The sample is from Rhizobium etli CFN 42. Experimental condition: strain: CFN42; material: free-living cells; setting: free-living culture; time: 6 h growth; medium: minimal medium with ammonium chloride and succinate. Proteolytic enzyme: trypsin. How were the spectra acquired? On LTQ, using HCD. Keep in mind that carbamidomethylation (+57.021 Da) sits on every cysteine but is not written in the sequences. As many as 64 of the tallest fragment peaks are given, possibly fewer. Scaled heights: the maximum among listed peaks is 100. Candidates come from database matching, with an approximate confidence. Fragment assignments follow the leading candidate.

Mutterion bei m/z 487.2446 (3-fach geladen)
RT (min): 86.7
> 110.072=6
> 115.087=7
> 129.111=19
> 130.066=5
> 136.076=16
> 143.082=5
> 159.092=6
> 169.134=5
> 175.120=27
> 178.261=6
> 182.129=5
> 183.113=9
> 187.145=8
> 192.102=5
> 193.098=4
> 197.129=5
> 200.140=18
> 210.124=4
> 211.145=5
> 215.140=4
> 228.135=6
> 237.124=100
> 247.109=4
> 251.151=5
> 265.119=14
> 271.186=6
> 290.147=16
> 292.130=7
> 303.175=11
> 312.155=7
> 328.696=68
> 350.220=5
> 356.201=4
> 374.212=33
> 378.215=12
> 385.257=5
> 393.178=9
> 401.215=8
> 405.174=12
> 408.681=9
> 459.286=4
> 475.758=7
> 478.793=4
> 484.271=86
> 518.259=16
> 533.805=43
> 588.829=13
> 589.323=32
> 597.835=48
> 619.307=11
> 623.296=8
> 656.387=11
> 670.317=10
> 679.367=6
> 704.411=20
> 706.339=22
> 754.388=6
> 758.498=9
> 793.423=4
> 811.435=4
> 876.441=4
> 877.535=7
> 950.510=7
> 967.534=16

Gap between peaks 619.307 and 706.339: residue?
Observed difference: 87.032. Matching residue: serine (S). Residue mass: 87.032.

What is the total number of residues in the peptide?
It contains 14 residues.

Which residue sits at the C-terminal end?
Arginine, R.

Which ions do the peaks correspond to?
175.12 [y1 +R] | 290.15 [y2 +D] | 405.17 [y3 +D] | 518.26 [y4 +L] | 619.31 [y5 +T] | 706.34 [y6 +S] | 876.44 [y8 +GI] | 143.08 [b2 +AA] | 754.39 [b8] | 623.30 [b7-H2O] | 115.09 [a2] | 159.09 [immonium W]

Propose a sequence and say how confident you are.
AAWSAPGISTLDDR
ID confidence: firm, 99%
Competing matches: none in contention